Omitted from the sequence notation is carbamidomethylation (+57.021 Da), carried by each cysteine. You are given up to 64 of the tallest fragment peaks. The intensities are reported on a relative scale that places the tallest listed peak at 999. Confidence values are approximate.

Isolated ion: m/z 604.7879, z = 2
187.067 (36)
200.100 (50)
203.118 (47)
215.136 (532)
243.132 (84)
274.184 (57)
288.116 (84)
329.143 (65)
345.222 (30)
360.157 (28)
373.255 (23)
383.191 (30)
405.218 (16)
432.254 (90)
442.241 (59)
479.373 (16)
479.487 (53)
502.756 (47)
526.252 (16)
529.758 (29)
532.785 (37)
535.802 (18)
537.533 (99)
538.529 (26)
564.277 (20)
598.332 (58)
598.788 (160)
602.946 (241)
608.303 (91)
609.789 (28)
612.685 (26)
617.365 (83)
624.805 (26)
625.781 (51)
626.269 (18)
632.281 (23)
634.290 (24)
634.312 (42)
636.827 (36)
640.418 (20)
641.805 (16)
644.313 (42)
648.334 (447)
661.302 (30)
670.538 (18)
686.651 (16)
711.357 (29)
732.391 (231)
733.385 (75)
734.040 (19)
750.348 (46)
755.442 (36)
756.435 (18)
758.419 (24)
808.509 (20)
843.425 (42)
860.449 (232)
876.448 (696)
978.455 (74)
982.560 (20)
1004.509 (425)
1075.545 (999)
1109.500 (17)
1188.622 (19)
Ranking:
1. VMEVTEDMVR | 0.90
PTMs: none; Molecular formula: C49H85N13O18S2; Matched intensity: 5%; Bond coverage: 5 of 9; Observed mass: 1207.561 Da
Fragment assignments:
  274.184 y2
  750.348 y6
  978.455 y8
  1109.500 y9
  360.157 b3
  632.281 y5-NH3
  203.118 a2

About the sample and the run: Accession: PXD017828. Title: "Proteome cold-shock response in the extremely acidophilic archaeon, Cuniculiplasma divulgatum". Sample origin: Cuniculiplasma divulgatum. The study asks how the acidophilic archaeon Cuniculiplasma divulgatum responds to a short cold shock. Triplicate exponential cultures grown at 37 °C were split; one half was placed at 0 °C for 3 h while the other half stayed at 37 °C, and intracellular proteomes were compared by label-free quantification. The sample: strain: S5 (JCM 30642T); material: cells; medium: modified DSMZ medium 88. Protein digestion was performed with trypsin.